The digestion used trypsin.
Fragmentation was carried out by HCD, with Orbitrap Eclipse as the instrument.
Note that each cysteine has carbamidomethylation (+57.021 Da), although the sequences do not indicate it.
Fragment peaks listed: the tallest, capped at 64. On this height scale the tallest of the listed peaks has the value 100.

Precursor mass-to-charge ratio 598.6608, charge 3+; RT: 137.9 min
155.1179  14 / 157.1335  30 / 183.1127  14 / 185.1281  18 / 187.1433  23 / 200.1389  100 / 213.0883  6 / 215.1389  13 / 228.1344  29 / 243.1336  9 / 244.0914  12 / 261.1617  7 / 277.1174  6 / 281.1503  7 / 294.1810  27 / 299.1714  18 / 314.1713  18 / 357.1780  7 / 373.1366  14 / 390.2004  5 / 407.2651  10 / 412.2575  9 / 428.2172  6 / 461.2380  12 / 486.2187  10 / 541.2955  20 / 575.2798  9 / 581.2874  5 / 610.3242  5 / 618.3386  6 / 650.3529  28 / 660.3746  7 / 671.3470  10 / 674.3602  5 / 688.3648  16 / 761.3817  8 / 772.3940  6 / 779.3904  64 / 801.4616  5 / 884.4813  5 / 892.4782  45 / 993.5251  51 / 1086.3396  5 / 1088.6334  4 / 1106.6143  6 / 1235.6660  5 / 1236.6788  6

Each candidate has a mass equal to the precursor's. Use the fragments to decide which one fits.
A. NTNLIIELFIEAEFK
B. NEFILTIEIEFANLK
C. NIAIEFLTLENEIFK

C. Matched fragment ions of the b and y series: 1 for A, 1 for B and 13 for C.

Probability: 0.99
Fragment annotation: 157.1335 is IA-CO internal; 185.1281 is IA internal; 187.1433 is LT-CO internal; 200.1389 is a2+; 215.1389 is LT internal; 228.1344 is b2+; 243.1336 is IE internal; 244.0914 is EN internal; 261.1617 is FL internal; 277.1174 is EF internal; 294.1810 is y2+; 299.1714 is b3+; 314.1713 is AIE internal; 357.1780 is LEN internal; 373.1366 is ENE internal; 390.2004 is y6++; 407.2651 is y3+; 412.2575 is b4+; 461.2380 is AIEF internal; 486.2187 is LENE internal; 541.2955 is b5+; 618.3386 is y10-H2O++; 650.3529 is y5+; 660.3746 is a6+; 671.3470 is b6-NH3+; 688.3648 is b6+; 761.3817 is y6-H2O+; 779.3904 is y6+; 884.4813 is b8-H2O+; 892.4782 is y7+; 993.5251 is y8+; 1106.6143 is y9+; 1235.6660 is y10-H2O+; 1236.6788 is y10-H2O+ iso1